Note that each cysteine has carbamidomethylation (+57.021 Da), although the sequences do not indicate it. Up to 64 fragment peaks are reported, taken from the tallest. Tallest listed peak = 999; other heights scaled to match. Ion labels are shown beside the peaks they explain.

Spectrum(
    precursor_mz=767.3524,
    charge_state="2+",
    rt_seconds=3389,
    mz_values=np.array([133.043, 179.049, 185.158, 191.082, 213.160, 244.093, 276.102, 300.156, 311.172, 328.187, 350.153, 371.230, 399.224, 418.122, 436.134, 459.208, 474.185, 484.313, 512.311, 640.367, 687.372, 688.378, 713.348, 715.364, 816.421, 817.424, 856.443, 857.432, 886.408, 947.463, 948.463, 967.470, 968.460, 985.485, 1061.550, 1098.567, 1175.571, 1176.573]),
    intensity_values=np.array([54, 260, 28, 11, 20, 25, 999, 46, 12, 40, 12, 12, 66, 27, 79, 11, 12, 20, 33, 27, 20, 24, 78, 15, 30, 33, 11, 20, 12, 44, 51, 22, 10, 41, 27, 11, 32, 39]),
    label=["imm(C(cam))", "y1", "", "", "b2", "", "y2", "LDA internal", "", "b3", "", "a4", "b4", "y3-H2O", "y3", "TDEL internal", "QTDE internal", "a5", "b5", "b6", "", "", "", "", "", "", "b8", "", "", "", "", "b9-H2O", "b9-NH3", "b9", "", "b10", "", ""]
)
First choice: VLDALQTDELCPC (prob. 0.99)
Matched intensity: 78%; Backbone bonds with an ion: 10 of 12; From protein: Alkyl hydroperoxide reductase C (ahpC, Q578J3); Residues: 160-172; Taxon: Brucella abortus

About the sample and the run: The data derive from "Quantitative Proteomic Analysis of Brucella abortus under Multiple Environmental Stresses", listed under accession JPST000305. Sampled organism(s): Brucella abortus. Sample conditions: strain: 104-M; material: cells. The proteins underwent trypsin digestion. The instrument in this experiment was Q Exactive.